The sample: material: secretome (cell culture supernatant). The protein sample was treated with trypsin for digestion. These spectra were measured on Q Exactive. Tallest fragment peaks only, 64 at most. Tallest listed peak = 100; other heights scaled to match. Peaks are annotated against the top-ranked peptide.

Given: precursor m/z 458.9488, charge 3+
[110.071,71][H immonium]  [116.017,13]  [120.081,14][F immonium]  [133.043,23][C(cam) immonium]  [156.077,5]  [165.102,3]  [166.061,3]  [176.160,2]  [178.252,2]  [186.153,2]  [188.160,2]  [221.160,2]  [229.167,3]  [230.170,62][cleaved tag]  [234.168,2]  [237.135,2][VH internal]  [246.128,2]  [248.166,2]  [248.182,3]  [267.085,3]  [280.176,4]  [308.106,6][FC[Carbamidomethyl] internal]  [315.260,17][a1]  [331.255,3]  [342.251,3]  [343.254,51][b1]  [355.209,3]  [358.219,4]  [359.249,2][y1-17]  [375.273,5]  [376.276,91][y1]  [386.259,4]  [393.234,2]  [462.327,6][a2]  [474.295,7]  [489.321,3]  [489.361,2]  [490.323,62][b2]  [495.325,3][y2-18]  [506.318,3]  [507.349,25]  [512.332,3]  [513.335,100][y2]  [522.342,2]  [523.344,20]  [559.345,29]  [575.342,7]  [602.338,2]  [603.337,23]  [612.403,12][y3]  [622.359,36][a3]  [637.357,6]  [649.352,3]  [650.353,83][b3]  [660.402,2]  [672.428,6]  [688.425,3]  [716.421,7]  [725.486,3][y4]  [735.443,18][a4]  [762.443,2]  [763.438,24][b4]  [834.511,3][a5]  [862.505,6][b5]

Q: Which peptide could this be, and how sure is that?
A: [TMT6plex]-IFC[Carbamidomethyl]LVHK[TMT6plex] (99%)

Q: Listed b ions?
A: b1, b2, b3, b4 and b5.

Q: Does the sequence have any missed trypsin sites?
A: No, none.